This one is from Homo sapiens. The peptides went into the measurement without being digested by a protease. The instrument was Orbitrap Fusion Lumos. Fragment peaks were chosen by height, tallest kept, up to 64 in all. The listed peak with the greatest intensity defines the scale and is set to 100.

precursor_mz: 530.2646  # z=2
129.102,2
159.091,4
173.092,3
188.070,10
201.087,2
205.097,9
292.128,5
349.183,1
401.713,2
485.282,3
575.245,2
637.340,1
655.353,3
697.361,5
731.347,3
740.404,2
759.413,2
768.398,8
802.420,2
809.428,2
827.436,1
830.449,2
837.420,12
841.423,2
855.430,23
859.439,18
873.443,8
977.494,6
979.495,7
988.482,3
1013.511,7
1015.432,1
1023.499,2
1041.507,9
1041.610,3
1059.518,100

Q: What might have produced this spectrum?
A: AEKRPDASW (0.99)

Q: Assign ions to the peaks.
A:
y1	205.097
y2	292.128
y5	575.245
y6	731.347
y7	859.439
y8	988.482
b2	201.087
b4	485.282
b6	697.361
b6++	349.183
b7	768.398
b8	855.430
y7-H2O	841.423
b8-H2O	837.420
a2	173.092
a7	740.404
a8	827.436
precursor	1059.518
imm(W)	159.091

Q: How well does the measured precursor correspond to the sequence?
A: Error +0.1 ppm vs. calculated m/z 530.2645.

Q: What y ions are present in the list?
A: y1, y2, y5, y6, y7 and y8.